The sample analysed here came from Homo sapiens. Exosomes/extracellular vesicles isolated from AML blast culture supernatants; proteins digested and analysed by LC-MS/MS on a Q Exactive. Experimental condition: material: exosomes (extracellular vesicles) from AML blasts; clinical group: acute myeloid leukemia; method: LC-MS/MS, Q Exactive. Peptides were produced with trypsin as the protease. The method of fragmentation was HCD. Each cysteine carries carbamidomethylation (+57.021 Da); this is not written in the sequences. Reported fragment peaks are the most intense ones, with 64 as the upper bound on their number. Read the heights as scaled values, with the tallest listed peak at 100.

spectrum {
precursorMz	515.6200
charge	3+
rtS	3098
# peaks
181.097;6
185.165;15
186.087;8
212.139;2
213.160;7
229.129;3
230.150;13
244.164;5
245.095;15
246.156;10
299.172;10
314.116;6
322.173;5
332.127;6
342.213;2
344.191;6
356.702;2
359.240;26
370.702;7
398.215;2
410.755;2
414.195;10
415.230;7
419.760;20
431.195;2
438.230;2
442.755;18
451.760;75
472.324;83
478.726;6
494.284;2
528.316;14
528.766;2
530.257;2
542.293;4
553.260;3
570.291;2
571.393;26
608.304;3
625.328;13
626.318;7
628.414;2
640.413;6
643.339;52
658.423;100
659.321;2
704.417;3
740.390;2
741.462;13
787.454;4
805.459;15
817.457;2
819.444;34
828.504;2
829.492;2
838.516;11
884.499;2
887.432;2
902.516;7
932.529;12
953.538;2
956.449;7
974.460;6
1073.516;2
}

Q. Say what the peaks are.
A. 658.42 (y6), 472.32 (y4), 451.76 (y8^2), 643.34 (b6), 359.24 (y3), 571.39 (y5), 419.76 (y8-CH4SO^2), 442.76 (y8-H2O^2), 245.10 (PM[Oxidation] internal), 805.46 (y7), 185.17 (VL-CO internal), 528.32 (b5), 230.15 (b2), 625.33 (b6-H2O), 741.46 (y7-CH4SO), 838.52 (y8-CH4SO), 299.17 (NAL internal), 246.16 (y2), 414.20 (NALD internal), 186.09 (NA internal), 626.32 (b6-NH3), 370.70 (b7^2), 213.16 (VL internal), 956.45 (b9-H2O), 902.52 (y8), 415.23 (b4), 640.41 (y6-H2O), 344.19 (b3), 974.46 (b9), 314.12 (PM[Oxidation]S-H2O internal), 332.13 (PM[Oxidation]S internal), 478.73 (b9-H2O^2), 322.17 (b6^2), 787.45 (y7-H2O), 229.13 (y2-NH3), 884.50 (y8-H2O), 740.39 (b7), 953.54 (y9-CH4SO), 494.28 (precursor-CH4SO^3), 887.43 (b8), 431.20 (PM[Oxidation]SV internal), 212.14 (b2-H2O), 342.21 (y3-NH3)

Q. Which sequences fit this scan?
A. TKNALDPM[Oxidation]SVLLAR (prob. 99%)

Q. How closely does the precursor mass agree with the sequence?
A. The error is -0.7 ppm relative to the theoretical m/z of 515.6203.

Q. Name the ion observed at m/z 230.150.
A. The annotation at m/z 230.150 is b2, which stands for the first 2 residues (TK), charge 1+.